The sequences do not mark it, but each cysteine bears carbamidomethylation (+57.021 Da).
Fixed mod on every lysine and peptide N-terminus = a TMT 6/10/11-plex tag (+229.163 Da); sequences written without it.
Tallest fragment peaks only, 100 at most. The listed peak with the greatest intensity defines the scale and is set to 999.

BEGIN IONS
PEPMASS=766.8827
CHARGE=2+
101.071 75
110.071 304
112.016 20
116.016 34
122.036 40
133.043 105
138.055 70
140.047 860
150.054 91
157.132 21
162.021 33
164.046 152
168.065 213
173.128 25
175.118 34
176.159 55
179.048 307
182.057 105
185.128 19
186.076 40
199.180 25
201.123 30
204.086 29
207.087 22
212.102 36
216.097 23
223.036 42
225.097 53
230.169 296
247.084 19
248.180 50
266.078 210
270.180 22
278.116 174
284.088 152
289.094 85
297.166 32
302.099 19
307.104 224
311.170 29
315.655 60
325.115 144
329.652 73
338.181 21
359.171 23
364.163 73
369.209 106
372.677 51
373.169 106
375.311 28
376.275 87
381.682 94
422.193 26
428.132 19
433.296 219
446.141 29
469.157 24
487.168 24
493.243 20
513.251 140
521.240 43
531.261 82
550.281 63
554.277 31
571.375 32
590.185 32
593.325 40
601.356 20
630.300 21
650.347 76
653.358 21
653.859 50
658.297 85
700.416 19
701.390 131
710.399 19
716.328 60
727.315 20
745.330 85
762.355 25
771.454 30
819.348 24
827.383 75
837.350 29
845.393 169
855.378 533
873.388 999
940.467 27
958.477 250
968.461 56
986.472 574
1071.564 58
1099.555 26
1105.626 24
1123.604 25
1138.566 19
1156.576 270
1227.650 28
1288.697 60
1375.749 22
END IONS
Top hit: MCHSQLIGVVC (high, 99%)
Chemical formula: C61[13C]4H110N17[15N]O18S3; Error: -0.2 ppm; Bonds covered: 9 of 10; Measured neutral mass: 1531.751 Da; Order not fixed by the main ion series: M1-C2
Fragment assignments: 179.048 y1; 278.116 y2; 521.240 b2; 658.297 b3; 745.330 b4; 873.388 b5; 986.472 b6; 1099.555 b7; 550.281 b7(2+); 1156.576 b8; 359.171 y3-H2O; 727.315 b4-H2O; 855.378 b5-H2O; 968.461 b6-H2O; 1138.566 b8-H2O; 493.243 a2; 630.300 a3; 845.393 a5; 958.477 a6; 1071.564 a7; 270.180 int. IGV; 101.071 Imm-Q; 110.071 Imm-H; 133.043 Imm-C(cam); 230.169 cleaved tag

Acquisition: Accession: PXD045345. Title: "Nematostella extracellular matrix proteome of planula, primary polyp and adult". Sample origin: Nematostella vectensis. Conditions of this sample: material: decellularized mesoglea (extracellular matrix). Proteolytic enzyme: trypsin. Data were collected on Q Exactive.